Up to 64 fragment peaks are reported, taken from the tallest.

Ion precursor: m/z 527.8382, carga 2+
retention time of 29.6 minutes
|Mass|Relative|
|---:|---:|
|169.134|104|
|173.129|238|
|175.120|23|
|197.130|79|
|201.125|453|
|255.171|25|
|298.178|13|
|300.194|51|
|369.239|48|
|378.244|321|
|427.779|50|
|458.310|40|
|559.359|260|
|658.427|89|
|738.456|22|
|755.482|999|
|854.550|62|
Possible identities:
1. SLVPVTGLLR (confidence 0.99)
Mods: none; Formula: C48H87N13O13; Monoisotopic mass: 1053.6546 Da; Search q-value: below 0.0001; Measured neutral mass: 1053.662 Da
Fragment annotation: 169.134 (internal-VP-CO) | 173.129 (a2+) | 175.120 (y1+) | 197.130 (internal-VP) | 201.125 (b2+) | 298.178 (internal-PVT) | 300.194 (b3+) | 369.239 (y7-H2O++) | 378.244 (y7++) | 427.779 (y8++) | 458.310 (y4+) | 559.359 (y5+) | 658.427 (y6+) | 738.456 (y7-NH3+) | 755.482 (y7+) | 854.550 (y8+)

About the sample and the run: Sample origin: Acididesulfobacillus acetoxydans. The sample: strain: DSM 29876; material: cells; medium: anoxic basal medium with glycerol and yeast extract; time: mid-exponential phase; treatment: sulfate as electron acceptor (20 mM sulfate). Proteins were proteolysed with trypsin. Note that the data were acquired on Orbitrap Exploris 480 with HCD fragmentation.